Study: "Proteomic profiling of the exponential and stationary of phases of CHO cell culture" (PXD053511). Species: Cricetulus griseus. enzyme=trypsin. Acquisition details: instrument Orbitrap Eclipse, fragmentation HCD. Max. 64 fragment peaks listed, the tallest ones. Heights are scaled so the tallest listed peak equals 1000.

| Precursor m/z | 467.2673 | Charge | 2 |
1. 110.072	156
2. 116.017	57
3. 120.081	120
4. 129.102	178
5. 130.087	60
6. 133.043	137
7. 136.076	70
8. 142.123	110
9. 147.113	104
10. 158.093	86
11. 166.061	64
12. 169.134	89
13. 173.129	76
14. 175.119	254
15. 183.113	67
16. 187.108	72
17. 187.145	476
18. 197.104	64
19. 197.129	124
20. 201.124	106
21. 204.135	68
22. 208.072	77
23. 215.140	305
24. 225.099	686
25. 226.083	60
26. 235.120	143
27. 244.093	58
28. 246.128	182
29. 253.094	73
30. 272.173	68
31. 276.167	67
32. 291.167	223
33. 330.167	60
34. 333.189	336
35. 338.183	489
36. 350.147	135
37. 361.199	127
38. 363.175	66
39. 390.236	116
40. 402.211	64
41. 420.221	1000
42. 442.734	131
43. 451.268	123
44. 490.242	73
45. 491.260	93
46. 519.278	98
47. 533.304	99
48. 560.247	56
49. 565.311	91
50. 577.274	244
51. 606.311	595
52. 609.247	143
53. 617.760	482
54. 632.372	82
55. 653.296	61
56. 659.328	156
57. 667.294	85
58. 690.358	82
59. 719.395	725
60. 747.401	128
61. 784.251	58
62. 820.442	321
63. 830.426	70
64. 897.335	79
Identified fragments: 719.395 y7 | 606.311 y6 | 187.145 a2 | 820.442 y8 | 215.140 b2 | 291.167 y3 | 129.102 y1-H2O | 197.129 b2-H2O | 390.236 y4 | 147.113 y1 | 519.278 y5 | 187.108 y2-NH3 | 204.135 y2 | 402.211 y8-NH3^2 | 330.167 int ISE | 130.087 y1-NH3
Match: LTISEVSGK
Est. probability: 65%
Other contenders: LTLSEVSGK (prob. 30%)
The sequence fits with Ile and with Leu.
Precursor neutral mass: 932.520 Da